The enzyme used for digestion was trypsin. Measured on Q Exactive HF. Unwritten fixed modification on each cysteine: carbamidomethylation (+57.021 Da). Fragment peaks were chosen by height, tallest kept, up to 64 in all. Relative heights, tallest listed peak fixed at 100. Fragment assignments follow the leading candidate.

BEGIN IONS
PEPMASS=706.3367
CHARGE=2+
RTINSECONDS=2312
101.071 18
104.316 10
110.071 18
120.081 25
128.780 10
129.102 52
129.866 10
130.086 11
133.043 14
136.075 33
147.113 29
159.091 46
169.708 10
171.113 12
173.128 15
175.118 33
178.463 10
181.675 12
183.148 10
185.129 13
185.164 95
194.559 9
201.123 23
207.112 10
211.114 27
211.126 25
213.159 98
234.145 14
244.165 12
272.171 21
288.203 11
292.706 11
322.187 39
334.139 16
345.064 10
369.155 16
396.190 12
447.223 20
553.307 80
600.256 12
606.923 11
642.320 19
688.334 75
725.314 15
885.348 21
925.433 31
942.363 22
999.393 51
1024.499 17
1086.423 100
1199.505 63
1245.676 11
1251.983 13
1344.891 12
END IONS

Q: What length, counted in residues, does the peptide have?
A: It has 13 residues.

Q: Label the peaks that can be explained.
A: 175.12 = y1, 322.19 = y2, 725.31 = y6, 885.35 = y7, 942.36 = y8, 999.39 = y9, 1086.42 = y10, 1199.51 = y11, 600.26 = y11++, 213.16 = b2, 185.16 = a2, 173.13 = LS-CO internal, 201.12 = LS internal, 120.08 = imm. F, 133.04 = imm. C(cam)

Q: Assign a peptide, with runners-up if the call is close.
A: LVLSGGCSSNDFR [99%]

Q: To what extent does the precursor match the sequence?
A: Since the calculated m/z is 706.3354, the error works out to +1.9 ppm.

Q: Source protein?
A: Calcium-dependent secretion activator 1-like isoform X1 (LOC116305440, A0A6P8IZ28, Actinia tenebrosa), residues 155 to 167.

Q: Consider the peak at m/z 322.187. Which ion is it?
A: m/z 322.187, ion y2, the last 2 residues (FR), charge 1+.

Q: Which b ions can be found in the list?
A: b2.